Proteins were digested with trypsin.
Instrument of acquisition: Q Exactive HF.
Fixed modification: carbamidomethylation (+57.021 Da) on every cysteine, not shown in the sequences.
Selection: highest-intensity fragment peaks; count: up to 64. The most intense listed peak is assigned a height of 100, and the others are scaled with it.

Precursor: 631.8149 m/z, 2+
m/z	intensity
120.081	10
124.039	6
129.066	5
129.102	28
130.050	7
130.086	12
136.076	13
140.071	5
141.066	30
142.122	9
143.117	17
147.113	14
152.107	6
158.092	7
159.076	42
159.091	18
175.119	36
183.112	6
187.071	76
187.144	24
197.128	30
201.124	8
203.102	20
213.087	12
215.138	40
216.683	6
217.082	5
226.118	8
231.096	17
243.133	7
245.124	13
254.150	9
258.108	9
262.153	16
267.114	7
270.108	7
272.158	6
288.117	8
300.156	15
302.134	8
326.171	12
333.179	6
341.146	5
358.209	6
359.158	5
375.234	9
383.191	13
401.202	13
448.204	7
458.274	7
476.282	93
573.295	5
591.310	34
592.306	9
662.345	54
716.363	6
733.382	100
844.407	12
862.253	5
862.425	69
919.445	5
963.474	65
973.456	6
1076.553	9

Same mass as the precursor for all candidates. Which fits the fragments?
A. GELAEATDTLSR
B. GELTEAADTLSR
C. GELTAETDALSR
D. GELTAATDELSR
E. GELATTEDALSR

Answer: B
Series b and y, matched ions: 9 for A, 13 for B, 10 for C, 9 for D and 8 for E.

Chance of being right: 99%
Marked peaks:
- 158.092: y1-NH3
- 159.076: a2
- 175.119: y1
- 183.112: internal-LS-H2O
- 187.071: b2
- 187.144: internal-LT-CO
- 197.128: internal-LT-H2O
- 201.124: internal-LS
- 203.102: internal-TE-CO
- 213.087: internal-TE-H2O
- 215.138: internal-LT
- 217.082: internal-DT
- 231.096: internal-TE
- 243.133: internal-EL
- 245.124: y2-NH3
- 258.108: internal-AAD
- 262.153: y2
- 270.108: internal-ADT-H2O
- 272.158: a3
- 288.117: internal-ADT
- 300.156: b3
- 302.134: internal-TEA
- 358.209: y3-NH3
- 359.158: internal-AADT
- 375.234: y3
- 383.191: b4-H2O
- 401.202: b4
- 458.274: y4-H2O
- 476.282: y4
- 573.295: y5-H2O
- 591.310: y5
- 662.345: y6
- 716.363: y7-NH3
- 733.382: y7
- 844.407: y8-H2O
- 862.425: y8
- 963.474: y9
- 1076.553: y10